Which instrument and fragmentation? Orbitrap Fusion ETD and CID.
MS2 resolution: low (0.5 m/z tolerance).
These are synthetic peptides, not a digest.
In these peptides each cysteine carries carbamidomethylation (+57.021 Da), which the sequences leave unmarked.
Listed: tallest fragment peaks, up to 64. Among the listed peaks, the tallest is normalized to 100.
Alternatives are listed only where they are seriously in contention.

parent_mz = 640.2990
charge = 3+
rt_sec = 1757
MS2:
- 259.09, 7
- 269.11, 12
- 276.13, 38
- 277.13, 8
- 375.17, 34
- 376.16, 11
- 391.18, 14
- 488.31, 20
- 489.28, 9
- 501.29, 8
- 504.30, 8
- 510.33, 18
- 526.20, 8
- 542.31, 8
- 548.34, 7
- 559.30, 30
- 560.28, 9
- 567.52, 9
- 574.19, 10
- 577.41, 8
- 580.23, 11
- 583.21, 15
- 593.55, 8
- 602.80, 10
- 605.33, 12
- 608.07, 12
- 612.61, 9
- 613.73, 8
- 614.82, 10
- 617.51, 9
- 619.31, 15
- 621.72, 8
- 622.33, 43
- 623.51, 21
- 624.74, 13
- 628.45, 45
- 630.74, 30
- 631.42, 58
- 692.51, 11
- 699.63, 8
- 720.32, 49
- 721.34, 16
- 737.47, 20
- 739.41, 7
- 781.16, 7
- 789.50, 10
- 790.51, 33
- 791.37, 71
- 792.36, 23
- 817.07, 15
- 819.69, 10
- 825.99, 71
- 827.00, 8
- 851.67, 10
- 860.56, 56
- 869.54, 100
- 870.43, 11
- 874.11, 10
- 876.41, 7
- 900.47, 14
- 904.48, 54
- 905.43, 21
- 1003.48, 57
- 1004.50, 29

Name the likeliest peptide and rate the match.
{"GDGPCHPAAGVNIHPVASY": 0.99}

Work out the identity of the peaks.
869.54 is b18(2+); 825.99 is b17(2+); 860.56 is b18-18(2+); 790.51 is b16(2+); 510.33 is b11(2+); 583.21 is y17(3+); 817.07 is b17-18(2+); 900.47 is y8; 269.11 is y2; 692.51 is b14(2+); 580.23 is b18(3+); 874.11 is y17(2+); 567.52 is b12(2+); 501.29 is b11-18(2+)

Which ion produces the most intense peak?
m/z 869.54 represents b18(2+), namely the first 18 residues (GDGPCHPAAGVNIHPVAS), charge 2+.

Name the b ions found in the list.
b11, b12, b14, b16, b17 and b18.

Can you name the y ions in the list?
y2, y8 and y17.